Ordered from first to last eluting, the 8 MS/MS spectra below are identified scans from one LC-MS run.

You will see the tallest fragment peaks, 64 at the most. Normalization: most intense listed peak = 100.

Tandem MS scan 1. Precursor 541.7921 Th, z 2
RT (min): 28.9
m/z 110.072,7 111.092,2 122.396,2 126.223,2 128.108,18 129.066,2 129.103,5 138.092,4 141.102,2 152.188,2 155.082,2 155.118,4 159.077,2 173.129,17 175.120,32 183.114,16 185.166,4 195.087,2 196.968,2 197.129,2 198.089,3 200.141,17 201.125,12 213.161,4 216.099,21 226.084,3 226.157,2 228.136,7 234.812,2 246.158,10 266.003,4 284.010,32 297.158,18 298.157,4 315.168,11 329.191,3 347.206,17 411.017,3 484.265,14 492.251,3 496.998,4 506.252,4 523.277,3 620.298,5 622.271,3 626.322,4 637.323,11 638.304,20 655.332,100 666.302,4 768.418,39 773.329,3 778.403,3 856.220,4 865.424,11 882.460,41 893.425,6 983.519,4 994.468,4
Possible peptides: {"VTNLNGHTAR": "99%"}
Peak identities:
m/z 110.072,7(Imm-H) 111.092,2(?) 122.396,2(?) 126.223,2(?) 128.108,18(?) 129.066,2(?) 129.103,5(?) 138.092,4(?) 141.102,2(?) 152.188,2(?) 155.082,2(?) 155.118,4(?) 159.077,2(?) 173.129,17(a2) 175.120,32(y1) 183.114,16(b2-H2O) 185.166,4(?) 195.087,2(int GH) 196.968,2(?) 197.129,2(?) 198.089,3(int TN-H2O) 200.141,17(int NL-CO) 201.125,12(b2) 213.161,4(?) 216.099,21(int TN) 226.084,3(?) 226.157,2(?) 228.136,7(int NL) 234.812,2(?) 246.158,10(y2) 266.003,4(?) 284.010,32(?) 297.158,18(b3-H2O) 298.157,4(?) 315.168,11(b3) 329.191,3(y3-H2O) 347.206,17(y3) 411.017,3(?) 484.265,14(y4) 492.251,3(?) 496.998,4(?) 506.252,4(?) 523.277,3(y5-H2O) 620.298,5(?) 622.271,3(?) 626.322,4(?) 637.323,11(y6-H2O) 638.304,20(y6-NH3) 655.332,100(y6) 666.302,4(?) 768.418,39(y7) 773.329,3(?) 778.403,3(?) 856.220,4(?) 865.424,11(?) 882.460,41(y8) 893.425,6(?) 983.519,4(?) 994.468,4(?)

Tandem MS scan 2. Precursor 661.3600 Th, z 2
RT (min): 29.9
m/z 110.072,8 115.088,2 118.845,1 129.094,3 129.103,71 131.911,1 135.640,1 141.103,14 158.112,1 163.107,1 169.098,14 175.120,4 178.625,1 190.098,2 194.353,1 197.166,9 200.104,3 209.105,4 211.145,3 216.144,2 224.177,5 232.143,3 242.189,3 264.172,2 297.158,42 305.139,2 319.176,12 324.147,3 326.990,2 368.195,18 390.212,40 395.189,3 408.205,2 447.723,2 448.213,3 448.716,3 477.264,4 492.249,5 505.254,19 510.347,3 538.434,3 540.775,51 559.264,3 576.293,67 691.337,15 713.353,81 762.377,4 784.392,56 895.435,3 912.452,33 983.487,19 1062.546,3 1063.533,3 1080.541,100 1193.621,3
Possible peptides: {"KLPAQAHWASGR": "90%"}
Peak identities:
m/z 110.072,8(Imm-H) 115.088,2(?) 118.845,1(?) 129.094,3(?) 129.103,71(?) 131.911,1(?) 135.640,1(?) 141.103,14(int PA-CO) 158.112,1(?) 163.107,1(?) 169.098,14(int PA) 175.120,4(y1) 178.625,1(?) 190.098,2(?) 194.353,1(?) 197.166,9(?) 200.104,3(int AQ) 209.105,4(int AH) 211.145,3(int LP) 216.144,2(?) 224.177,5(b2-H2O) 232.143,3(y2) 242.189,3(b2) 264.172,2(?) 297.158,42(int PAQ) 305.139,2(?) 319.176,12(y3) 324.147,3(int HW) 326.990,2(?) 368.195,18(int PAQA) 390.212,40(y4) 395.189,3(int AHW) 408.205,2(int AQAH) 447.723,2(y8-H2O²⁺) 448.213,3(y8-NH3²⁺) 448.716,3(y8-NH3²⁺+i) 477.264,4(?) 492.249,5(y9²⁺) 505.254,19(int PAQAH) 510.347,3(?) 538.434,3(?) 540.775,51(y10²⁺) 559.264,3(y5-NH3) 576.293,67(y5) 691.337,15(int PAQAHW) 713.353,81(y6) 762.377,4(?) 784.392,56(y7) 895.435,3(?) 912.452,33(y8) 983.487,19(y9) 1062.546,3(?) 1063.533,3(?) 1080.541,100(y10) 1193.621,3(y11)

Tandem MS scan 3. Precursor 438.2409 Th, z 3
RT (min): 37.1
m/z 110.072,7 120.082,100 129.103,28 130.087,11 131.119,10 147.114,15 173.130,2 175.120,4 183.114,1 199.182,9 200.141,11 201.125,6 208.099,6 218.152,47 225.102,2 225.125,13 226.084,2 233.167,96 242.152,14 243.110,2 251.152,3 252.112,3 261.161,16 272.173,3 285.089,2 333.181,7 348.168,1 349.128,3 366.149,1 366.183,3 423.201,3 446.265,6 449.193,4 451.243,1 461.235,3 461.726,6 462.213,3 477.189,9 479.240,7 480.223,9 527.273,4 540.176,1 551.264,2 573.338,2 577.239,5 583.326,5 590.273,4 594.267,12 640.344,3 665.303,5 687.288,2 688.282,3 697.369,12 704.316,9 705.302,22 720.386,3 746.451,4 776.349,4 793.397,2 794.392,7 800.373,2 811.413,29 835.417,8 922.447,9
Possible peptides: {"FIIQNGGHLDAK": "99%"}
Peak identities:
m/z 110.072,7(Imm-H) 120.082,100(Imm-F) 129.103,28(y1-H2O) 130.087,11(y1-NH3) 131.119,10(?) 147.114,15(y1) 173.130,2(?) 175.120,4(?) 183.114,1(?) 199.182,9(?) 200.141,11(y2-H2O) 201.125,6(y2-NH3) 208.099,6(?) 218.152,47(y2) 225.102,2(?) 225.125,13(?) 226.084,2(?) 233.167,96(a2) 242.152,14(int IQ) 243.110,2(int QN) 251.152,3(int HL) 252.112,3(int GGH) 261.161,16(b2) 272.173,3(?) 285.089,2(?) 333.181,7(y3) 348.168,1(?) 349.128,3(?) 366.149,1(?) 366.183,3(int HLD) 423.201,3(int GHLD) 446.265,6(y4) 449.193,4(?) 451.243,1(?) 461.235,3(y9-H2O²⁺) 461.726,6(y9-NH3²⁺) 462.213,3(?) 477.189,9(?) 479.240,7(?) 480.223,9(?) 527.273,4(?) 540.176,1(?) 551.264,2(?) 573.338,2(?) 577.239,5(?) 583.326,5(y5) 590.273,4(?) 594.267,12(?) 640.344,3(y6) 665.303,5(?) 687.288,2(?) 688.282,3(?) 697.369,12(y7) 704.316,9(?) 705.302,22(?) 720.386,3(?) 746.451,4(?) 776.349,4(?) 793.397,2(y8-H2O) 794.392,7(y8-NH3) 800.373,2(?) 811.413,29(y8) 835.417,8(?) 922.447,9(y9-NH3)

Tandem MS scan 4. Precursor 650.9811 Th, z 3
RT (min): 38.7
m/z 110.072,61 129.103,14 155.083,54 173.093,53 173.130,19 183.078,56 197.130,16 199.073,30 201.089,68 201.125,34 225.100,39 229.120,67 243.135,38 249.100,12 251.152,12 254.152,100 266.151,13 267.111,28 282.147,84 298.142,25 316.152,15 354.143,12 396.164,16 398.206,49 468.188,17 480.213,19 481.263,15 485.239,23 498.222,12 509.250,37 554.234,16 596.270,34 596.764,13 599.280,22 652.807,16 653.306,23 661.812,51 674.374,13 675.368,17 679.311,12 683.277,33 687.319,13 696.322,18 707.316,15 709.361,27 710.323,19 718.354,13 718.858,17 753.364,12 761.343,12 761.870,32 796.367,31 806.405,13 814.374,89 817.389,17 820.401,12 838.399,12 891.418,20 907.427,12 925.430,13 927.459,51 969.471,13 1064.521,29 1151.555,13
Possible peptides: {"EAVESLGNSHLSQNSHEL": "99%"}
Peak identities:
m/z 110.072,61(Imm-H) 129.103,14(?) 155.083,54(?) 173.093,53(a2) 173.130,19(int SL-CO) 183.078,56(b2-H2O) 197.130,16(?) 199.073,30(?) 201.089,68(b2) 201.125,34(int SL) 225.100,39(int SH) 229.120,67(int VE) 243.135,38(y2-H2O) 249.100,12(int HE-H2O) 251.152,12(int HL) 254.152,100(?) 266.151,13(?) 267.111,28(int HE) 282.147,84(b3-H2O) 298.142,25(int VES-H2O) 316.152,15(int VES) 354.143,12(int SHE) 396.164,16(int GNSH) 398.206,49(y3) 468.188,17(int NSHE) 480.213,19(?) 481.263,15(?) 485.239,23(y4) 498.222,12(b5-H2O) 509.250,37(?) 554.234,16(?) 596.270,34(?) 596.764,13(?) 599.280,22(y5) 652.807,16(y12-H2O²⁺) 653.306,23(y12-H2O²⁺+i) 661.812,51(y12²⁺) 674.374,13(?) 675.368,17(?) 679.311,12(?) 683.277,33(?) 687.319,13(?) 696.322,18(?) 707.316,15(?) 709.361,27(?) 710.323,19(?) 718.354,13(y13²⁺) 718.858,17(y13²⁺+i) 753.364,12(y14-NH3²⁺) 761.343,12(?) 761.870,32(y14²⁺) 796.367,31(y7-H2O) 806.405,13(?) 814.374,89(y7) 817.389,17(y15-H2O²⁺) 820.401,12(?) 838.399,12(?) 891.418,20(?) 907.427,12(?) 925.430,13(?) 927.459,51(y8) 969.471,13(?) 1064.521,29(y9) 1151.555,13(y10)

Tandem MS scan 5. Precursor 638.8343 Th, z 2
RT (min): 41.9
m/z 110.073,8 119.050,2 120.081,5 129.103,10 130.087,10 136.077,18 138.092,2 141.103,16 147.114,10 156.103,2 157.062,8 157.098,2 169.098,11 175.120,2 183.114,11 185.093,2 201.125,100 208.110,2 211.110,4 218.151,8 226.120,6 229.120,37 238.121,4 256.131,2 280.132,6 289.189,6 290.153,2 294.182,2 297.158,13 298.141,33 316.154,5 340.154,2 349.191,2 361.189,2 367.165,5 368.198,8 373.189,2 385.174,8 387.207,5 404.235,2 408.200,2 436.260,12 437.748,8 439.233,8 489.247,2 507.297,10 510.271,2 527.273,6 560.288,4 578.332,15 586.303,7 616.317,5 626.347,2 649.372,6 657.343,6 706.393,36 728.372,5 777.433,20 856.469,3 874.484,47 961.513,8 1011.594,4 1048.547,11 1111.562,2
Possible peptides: {"DLSSPAGAAAFAAK": "99%"}
Peak identities:
m/z 110.073,8(?) 119.050,2(?) 120.081,5(Imm-F) 129.103,10(y1-H2O) 130.087,10(y1-NH3) 136.077,18(?) 138.092,2(?) 141.103,16(int PA-CO) 147.114,10(y1) 156.103,2(?) 157.062,8(?) 157.098,2(int SP-CO) 169.098,11(int PA) 175.120,2(?) 183.114,11(?) 185.093,2(int SP) 201.125,100(a2) 208.110,2(?) 211.110,4(b2-H2O) 218.151,8(y2) 226.120,6(int PAG) 229.120,37(b2) 238.121,4(int SPA-H2O) 256.131,2(int SPA) 280.132,6(?) 289.189,6(y3) 290.153,2(int AAF) 294.182,2(?) 297.158,13(int PAGA) 298.141,33(b3-H2O) 316.154,5(b3) 340.154,2(?) 349.191,2(?) 361.189,2(int AAAF) 367.165,5(?) 368.198,8(int PAGAA) 373.189,2(?) 385.174,8(b4-H2O) 387.207,5(?) 404.235,2(?) 408.200,2(?) 436.260,12(y4) 437.748,8(y10²⁺) 439.233,8(int PAGAAA) 489.247,2(?) 507.297,10(y5) 510.271,2(?) 527.273,6(?) 560.288,4(?) 578.332,15(y6) 586.303,7(?) 616.317,5(?) 626.347,2(?) 649.372,6(y7) 657.343,6(?) 706.393,36(y8) 728.372,5(?) 777.433,20(y9) 856.469,3(?) 874.484,47(y10) 961.513,8(y11) 1011.594,4(?) 1048.547,11(y12) 1111.562,2(?)

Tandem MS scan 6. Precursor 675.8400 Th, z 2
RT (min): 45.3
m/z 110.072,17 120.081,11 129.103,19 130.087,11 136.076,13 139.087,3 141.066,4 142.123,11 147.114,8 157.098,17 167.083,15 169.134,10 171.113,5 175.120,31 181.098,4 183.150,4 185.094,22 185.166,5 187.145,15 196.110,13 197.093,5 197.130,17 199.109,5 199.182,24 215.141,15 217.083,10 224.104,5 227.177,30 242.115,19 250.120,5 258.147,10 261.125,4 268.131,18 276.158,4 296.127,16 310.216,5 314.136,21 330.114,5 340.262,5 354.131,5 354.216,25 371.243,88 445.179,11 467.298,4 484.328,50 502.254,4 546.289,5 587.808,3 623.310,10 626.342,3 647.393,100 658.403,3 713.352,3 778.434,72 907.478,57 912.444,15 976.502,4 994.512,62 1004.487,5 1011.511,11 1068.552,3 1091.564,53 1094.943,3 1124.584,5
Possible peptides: {"GTTPSEMYLPVR": "90%"}
Peak identities:
m/z 110.072,17(?) 120.081,11(?) 129.103,19(?) 130.087,11(?) 136.076,13(Imm-Y) 139.087,3(?) 141.066,4(b2-H2O) 142.123,11(?) 147.114,8(?) 157.098,17(int PS-CO) 167.083,15(int PS-H2O) 169.134,10(int PV-CO) 171.113,5(int TP-CO) 175.120,31(y1) 181.098,4(int TP-H2O) 183.150,4(?) 185.094,22(int PS) 185.166,5(?) 187.145,15(?) 196.110,13(?) 197.093,5(?) 197.130,17(int PV) 199.109,5(int TP) 199.182,24(?) 215.141,15(?) 217.083,10(int SE) 224.104,5(?) 227.177,30(?) 242.115,19(b3-H2O) 250.120,5(?) 258.147,10(?) 261.125,4(?) 268.131,18(?) 276.158,4(?) 296.127,16(int PSE-H2O) 310.216,5(int LPV) 314.136,21(int PSE) 330.114,5(?) 340.262,5(?) 354.131,5(?) 354.216,25(y3-NH3) 371.243,88(y3) 445.179,11(int PSEM) 467.298,4(y4-NH3) 484.328,50(y4) 502.254,4(?) 546.289,5(y9²⁺) 587.808,3(y10-H2O²⁺) 623.310,10(?) 626.342,3(?) 647.393,100(y5) 658.403,3(?) 713.352,3(?) 778.434,72(y6) 907.478,57(y7) 912.444,15(?) 976.502,4(y8-H2O) 994.512,62(y8) 1004.487,5(?) 1011.511,11(?) 1068.552,3(?) 1091.564,53(y9) 1094.943,3(?) 1124.584,5(?)

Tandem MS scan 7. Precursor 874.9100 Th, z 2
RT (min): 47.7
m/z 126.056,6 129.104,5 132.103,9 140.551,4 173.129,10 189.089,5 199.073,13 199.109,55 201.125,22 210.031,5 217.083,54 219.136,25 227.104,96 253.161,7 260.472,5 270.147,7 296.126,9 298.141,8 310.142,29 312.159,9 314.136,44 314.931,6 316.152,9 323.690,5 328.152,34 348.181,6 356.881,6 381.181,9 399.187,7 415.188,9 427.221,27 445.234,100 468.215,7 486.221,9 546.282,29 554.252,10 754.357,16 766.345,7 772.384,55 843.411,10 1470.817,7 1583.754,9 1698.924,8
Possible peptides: {"SEVSSLSSEAPETPESL": "99%"}
Peak identities:
m/z 126.056,6(?) 129.104,5(?) 132.103,9(y1) 140.551,4(?) 173.129,10(?) 189.089,5(a2) 199.073,13(b2-H2O) 199.109,55(int TP) 201.125,22(y2-H2O) 210.031,5(?) 217.083,54(b2) 219.136,25(y2) 227.104,96(int PE) 253.161,7(?) 260.472,5(?) 270.147,7(?) 296.126,9(int PES-H2O) 298.141,8(b3-H2O) 310.142,29(int PET-H2O) 312.159,9(?) 314.136,44(int PES) 314.931,6(?) 316.152,9(b3) 323.690,5(?) 328.152,34(int PET) 348.181,6(y3) 356.881,6(?) 381.181,9(?) 399.187,7(?) 415.188,9(int TPES) 427.221,27(y4-H2O) 445.234,100(y4) 468.215,7(?) 486.221,9(?) 546.282,29(y5) 554.252,10(int PETPE) 754.357,16(y7-H2O) 766.345,7(?) 772.384,55(y7) 843.411,10(y8) 1470.817,7(?) 1583.754,9(?) 1698.924,8(?)

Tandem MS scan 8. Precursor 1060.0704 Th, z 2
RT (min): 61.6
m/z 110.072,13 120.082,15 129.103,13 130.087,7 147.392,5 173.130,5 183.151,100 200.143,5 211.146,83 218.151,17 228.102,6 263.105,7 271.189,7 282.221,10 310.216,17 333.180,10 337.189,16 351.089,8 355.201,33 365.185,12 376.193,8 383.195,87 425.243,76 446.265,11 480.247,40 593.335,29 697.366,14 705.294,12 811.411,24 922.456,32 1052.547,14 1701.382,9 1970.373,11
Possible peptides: {"(pyro)-QASLPLVDFIIQNGGHLDAK": "90%"}
Peak identities:
m/z 110.072,13(Imm-H) 120.082,15(Imm-F) 129.103,13(y1-H2O) 130.087,7(y1-NH3) 147.392,5(?) 173.130,5(?) 183.151,100(?) 200.143,5(y2-H2O) 211.146,83(?) 218.151,17(y2) 228.102,6(?) 263.105,7(?) 271.189,7(?) 282.221,10(?) 310.216,17(int PLV) 333.180,10(y3) 337.189,16(?) 351.089,8(?) 355.201,33(a4) 365.185,12(b4-H2O) 376.193,8(?) 383.195,87(b4) 425.243,76(int PLVD) 446.265,11(y4) 480.247,40(b5) 593.335,29(b6) 697.366,14(y7) 705.294,12(?) 811.411,24(y8) 922.456,32(?) 1052.547,14(y10) 1701.382,9(?) 1970.373,11(?)

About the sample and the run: Sample source (organism): Homo sapiens. Fragmented by HCD.